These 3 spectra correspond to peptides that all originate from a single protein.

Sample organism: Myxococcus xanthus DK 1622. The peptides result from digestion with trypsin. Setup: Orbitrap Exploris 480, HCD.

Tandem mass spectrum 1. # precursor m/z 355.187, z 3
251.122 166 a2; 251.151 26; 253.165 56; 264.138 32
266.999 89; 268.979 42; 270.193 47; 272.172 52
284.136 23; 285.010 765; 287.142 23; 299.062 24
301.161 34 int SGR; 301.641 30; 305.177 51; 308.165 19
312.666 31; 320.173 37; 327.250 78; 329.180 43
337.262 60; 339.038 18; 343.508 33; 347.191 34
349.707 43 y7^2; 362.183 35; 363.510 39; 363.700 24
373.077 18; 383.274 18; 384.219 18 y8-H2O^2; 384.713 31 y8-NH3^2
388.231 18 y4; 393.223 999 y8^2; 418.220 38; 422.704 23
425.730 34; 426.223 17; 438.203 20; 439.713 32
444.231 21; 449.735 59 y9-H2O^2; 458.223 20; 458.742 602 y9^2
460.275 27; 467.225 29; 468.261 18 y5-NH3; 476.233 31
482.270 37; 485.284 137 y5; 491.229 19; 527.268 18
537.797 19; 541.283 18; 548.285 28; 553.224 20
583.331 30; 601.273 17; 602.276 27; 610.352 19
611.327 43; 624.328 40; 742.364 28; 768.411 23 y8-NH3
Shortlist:
* FMSGRPGGVR, probability 0.99

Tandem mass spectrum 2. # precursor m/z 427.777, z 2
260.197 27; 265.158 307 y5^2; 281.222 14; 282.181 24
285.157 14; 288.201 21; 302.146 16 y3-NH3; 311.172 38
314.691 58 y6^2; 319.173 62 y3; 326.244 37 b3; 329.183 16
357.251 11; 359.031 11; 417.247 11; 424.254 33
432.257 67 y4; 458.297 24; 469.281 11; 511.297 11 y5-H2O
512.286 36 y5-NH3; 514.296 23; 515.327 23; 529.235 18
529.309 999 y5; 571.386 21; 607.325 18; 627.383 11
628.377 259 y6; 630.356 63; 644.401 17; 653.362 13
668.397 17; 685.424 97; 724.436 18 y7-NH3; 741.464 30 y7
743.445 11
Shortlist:
* LLVPLSGR, probability 0.99

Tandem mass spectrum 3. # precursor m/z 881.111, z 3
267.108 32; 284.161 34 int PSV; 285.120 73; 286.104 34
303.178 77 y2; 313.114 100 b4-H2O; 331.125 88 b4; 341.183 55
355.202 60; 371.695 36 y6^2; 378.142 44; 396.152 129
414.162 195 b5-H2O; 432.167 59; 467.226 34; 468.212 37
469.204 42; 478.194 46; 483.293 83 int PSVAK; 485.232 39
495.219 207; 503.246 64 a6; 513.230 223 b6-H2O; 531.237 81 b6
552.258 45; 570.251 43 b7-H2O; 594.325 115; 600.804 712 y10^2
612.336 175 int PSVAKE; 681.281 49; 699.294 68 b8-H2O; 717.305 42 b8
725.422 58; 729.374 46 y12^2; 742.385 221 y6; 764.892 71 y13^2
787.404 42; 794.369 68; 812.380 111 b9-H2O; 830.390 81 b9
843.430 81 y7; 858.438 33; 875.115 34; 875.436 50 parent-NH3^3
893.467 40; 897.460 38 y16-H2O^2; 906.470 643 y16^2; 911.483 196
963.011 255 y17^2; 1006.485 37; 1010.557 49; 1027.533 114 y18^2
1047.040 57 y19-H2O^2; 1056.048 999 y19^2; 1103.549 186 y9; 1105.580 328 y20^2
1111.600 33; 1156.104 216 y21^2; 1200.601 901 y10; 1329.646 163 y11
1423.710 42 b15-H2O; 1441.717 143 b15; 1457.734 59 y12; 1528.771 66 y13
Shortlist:
* GDGTTVGELPSVAKEPPYTPNVEQR, probability 0.99

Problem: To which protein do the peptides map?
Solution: Peptidase, S9B (Dipeptidyl peptidase IV) subfamily (MXAN_6038, Q1CZK0).

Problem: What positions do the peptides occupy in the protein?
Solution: FMSGRPGGVR (46-55), LLVPLSGR (134-141), GDGTTVGELPSVAKEPPYTPNVEQR (464-488).

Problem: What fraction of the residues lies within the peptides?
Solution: Residue count: 43 covered of 734 total (6%).